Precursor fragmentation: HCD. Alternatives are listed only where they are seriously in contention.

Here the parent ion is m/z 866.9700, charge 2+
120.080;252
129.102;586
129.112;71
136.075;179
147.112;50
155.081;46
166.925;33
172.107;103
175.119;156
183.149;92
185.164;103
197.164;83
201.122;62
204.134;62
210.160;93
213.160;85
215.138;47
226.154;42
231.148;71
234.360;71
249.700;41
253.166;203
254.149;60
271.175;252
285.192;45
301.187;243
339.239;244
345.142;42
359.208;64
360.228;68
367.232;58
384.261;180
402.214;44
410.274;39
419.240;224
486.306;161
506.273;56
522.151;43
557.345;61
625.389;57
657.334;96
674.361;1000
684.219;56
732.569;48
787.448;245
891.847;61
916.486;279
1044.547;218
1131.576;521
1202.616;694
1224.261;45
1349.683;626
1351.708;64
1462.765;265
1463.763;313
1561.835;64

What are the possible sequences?
[+43.0058]-KVLFASQEIPASPFR, near certain

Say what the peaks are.
120.080 (immonium F); 129.112 (immonium R); 172.107 (b1); 175.119 (y1); 185.164 (VL-CO internal); 213.160 (VL internal); 253.166 (b2-H2O); 254.149 (b2-NH3); 271.175 (b2); 345.142 (SQE internal); 360.228 (VLF internal); 367.232 (b3-NH3); 384.261 (b3); 402.214 (y3-NH3); 419.240 (y3); 506.273 (y4); 657.334 (y6-NH3); 674.361 (y6); 787.448 (y7); 916.486 (y8); 1044.547 (y9); 1131.576 (y10); 1202.616 (y11); 1349.683 (y12); 1462.765 (y13); 1463.763 (y13 isotope); 1561.835 (y14)

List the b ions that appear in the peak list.
b1, b2 and b3.

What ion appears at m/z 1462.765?
At m/z 1462.765: y13, corresponding to the last 13 residues (LFASQEIPASPFR), charge 1+.

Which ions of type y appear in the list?
y1, y3, y4, y6, y7, y8, y9, y10, y11, y12, y13 and y14.

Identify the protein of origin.
Filamin-B (FLNB, O75369), residues 822 to 836.